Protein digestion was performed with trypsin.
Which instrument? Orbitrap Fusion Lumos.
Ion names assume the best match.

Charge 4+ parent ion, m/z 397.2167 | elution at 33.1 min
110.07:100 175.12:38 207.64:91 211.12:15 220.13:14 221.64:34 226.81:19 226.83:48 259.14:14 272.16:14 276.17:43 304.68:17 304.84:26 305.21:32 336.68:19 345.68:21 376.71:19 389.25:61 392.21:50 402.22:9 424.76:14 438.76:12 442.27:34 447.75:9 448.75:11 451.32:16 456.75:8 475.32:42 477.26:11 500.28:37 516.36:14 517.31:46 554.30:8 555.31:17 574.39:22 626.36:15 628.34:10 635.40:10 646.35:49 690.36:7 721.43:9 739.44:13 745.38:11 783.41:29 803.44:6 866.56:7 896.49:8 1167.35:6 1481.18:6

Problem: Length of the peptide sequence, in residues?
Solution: 10 residues long.

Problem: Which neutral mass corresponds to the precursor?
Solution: A neutral mass of 1584.838 Da follows from (m/z − 1.00728) × 4.

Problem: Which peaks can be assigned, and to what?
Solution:
immonium H 110.07
y3 389.25
y6++ 392.21
y5 646.35
y4 517.31
y2 276.17
y1 175.12
y4-NH3 500.28
b1 442.27
b1++ 221.64
intact tag 305.21
y6 783.41
b3++ 345.68
b3-H2O++ 336.68
b3-CH4SO 626.36
b2++ 272.16
y2-NH3 259.14
b4-CH4SO 739.44
y7++ 448.75
y5-H2O 628.34
b4++ 402.22
y7 896.49
b3 690.36
b4 803.44

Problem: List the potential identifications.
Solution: [+304.2071]-HTM[+15.9949]IHEQITR, firm, 99%

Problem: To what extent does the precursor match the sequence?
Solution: The expected m/z is 397.2165, making the error +0.6 ppm.